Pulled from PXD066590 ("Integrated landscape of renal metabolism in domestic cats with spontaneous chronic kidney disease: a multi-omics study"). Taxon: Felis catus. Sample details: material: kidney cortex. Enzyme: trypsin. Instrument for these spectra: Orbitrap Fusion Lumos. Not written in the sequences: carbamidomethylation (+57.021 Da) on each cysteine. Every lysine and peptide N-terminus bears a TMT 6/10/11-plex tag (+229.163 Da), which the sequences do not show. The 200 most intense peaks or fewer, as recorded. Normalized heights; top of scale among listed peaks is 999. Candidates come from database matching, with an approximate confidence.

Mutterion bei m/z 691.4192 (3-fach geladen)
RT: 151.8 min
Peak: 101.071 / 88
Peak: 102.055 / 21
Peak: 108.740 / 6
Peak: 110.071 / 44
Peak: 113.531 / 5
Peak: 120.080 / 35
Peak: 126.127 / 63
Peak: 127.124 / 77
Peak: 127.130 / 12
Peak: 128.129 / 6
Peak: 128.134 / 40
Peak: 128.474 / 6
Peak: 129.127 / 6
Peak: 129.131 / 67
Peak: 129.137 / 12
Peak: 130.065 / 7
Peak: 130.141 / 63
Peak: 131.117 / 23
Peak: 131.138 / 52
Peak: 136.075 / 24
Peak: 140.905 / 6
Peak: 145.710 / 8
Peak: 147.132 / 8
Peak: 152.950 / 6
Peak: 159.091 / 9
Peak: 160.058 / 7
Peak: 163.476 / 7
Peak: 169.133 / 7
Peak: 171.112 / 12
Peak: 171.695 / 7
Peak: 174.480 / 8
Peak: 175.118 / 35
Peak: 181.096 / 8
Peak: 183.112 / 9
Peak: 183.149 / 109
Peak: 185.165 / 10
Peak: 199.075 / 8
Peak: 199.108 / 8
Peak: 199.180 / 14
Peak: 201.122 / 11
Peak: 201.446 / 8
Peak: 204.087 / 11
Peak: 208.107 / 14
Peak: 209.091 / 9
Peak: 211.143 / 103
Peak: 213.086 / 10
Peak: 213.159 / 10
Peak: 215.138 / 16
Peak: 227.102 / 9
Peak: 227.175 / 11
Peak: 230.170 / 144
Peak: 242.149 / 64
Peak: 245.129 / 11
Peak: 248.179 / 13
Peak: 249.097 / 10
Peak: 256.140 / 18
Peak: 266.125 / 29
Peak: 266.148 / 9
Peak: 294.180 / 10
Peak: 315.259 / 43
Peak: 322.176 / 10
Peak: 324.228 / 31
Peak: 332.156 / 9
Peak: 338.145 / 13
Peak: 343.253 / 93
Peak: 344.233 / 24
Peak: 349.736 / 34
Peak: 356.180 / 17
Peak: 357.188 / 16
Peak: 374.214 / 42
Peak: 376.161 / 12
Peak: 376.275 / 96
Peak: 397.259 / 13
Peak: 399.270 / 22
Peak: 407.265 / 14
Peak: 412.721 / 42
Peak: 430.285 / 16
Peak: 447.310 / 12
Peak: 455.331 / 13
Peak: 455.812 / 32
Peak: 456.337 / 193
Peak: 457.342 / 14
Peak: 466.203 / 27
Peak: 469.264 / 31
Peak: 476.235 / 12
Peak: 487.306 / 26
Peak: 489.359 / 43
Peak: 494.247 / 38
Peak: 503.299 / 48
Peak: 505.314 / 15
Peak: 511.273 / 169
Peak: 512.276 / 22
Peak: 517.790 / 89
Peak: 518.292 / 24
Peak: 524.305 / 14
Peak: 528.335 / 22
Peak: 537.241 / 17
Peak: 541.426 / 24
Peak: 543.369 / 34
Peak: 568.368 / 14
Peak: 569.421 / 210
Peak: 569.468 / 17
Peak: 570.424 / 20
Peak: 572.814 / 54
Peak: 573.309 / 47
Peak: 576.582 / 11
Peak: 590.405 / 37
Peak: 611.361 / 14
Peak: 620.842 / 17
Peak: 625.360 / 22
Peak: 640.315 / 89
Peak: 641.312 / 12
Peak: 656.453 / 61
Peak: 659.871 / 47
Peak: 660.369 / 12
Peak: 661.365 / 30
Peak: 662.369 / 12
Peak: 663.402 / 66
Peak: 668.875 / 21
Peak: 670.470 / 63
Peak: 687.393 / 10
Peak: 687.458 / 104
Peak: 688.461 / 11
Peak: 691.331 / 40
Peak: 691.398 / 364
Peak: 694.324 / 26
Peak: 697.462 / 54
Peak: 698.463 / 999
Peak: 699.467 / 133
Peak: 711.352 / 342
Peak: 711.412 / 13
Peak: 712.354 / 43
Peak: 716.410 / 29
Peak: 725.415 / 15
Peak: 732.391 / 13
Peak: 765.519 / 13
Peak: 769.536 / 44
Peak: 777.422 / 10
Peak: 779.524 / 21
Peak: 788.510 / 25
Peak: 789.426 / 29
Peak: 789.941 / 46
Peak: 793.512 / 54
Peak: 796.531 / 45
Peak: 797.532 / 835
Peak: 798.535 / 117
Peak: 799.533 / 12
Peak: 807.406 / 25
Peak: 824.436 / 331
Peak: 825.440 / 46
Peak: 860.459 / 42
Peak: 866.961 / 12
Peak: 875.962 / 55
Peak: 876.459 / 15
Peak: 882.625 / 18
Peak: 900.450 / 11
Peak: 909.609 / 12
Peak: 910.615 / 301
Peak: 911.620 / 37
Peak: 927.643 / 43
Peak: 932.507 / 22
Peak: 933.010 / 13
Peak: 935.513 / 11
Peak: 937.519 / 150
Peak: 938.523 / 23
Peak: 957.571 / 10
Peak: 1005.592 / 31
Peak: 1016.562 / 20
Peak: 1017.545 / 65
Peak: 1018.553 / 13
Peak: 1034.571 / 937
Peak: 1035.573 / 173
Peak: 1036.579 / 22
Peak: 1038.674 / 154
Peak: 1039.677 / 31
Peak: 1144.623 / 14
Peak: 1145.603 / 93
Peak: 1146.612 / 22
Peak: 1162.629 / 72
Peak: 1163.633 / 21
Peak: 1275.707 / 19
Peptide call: ILIEVLQPLIAEHQAR (very high)
Mods: only the fixed ones
Elemental formula: C92[13C]4H163N24[15N]O25
Mass error: +0.1 ppm
Share of listed intensity explained: 76%
Protein match: Tryptophan--tRNA ligase, cytoplasmic (WARS1, A0ABI7XNA1)
Residues whose order the peaks leave open: Q14-A15
Peaks accounted for:
  175.118 y1
  374.214 y3
  511.273 y4
  256.140 y4^2
  640.315 y5
  711.352 y6
  356.180 y6^2
  824.436 y7
  412.721 y7^2
  937.519 y8
  469.264 y8^2
  1034.571 y9
  517.790 y9^2
  1162.629 y10
  1275.707 y11
  343.253 b1
  456.337 b2
  569.421 b3
  698.463 b4
  797.532 b5
  910.615 b6
  1038.674 b7
  357.188 y3-NH3
  494.247 y4-NH3
  694.324 y6-NH3
  807.406 y7-NH3
  1016.562 y9-H2O
  1017.545 y9-NH3
  1144.623 y10-H2O
  1145.603 y10-NH3
  572.814 y10-H2O^2
  779.524 b5-H2O
  315.259 a1
  541.426 a3
  670.470 a4
  769.536 a5
  882.625 a6
  183.149 int(PL-CO)
  185.165 int(VL-CO)
  199.180 int(LI-CO)
  211.143 int(PL)
  213.159 int(VL)
  227.175 int(LI)
  242.149 int(LQ)
  266.125 int(HQ)
  324.228 int(PLI)
  338.145 int(AEH)
  466.203 int(AEHQ)
  524.305 int(PLIAE)
  661.365 int(PLIAEH)
  101.071 Q immonium
  102.055 E immonium
  110.071 H immonium
  230.170 whole tag
  126.127 tag reporter
  127.124 tag reporter
  127.130 tag reporter
  128.129 tag reporter
  128.134 tag reporter
  129.127 tag reporter
  129.131 tag reporter
  129.137 tag reporter
  130.141 tag reporter
  131.138 tag reporter
  457.342 b2+i
  512.276 y4+i
  518.292 y9^2+i
  570.424 b3+i
  641.312 y5+i
  662.369 int(PLIAEH)+i
  699.467 b4+i
  712.354 y6+i
  798.535 b5+i
  799.533 b5+2i
  825.440 y7+i
  911.620 b6+i
  938.523 y8+i
  1018.553 y9-NH3+i
  1035.573 y9+i
  1036.579 y9+2i
  1039.677 b7+i
  1146.612 y10-NH3+i
  1163.633 y10+i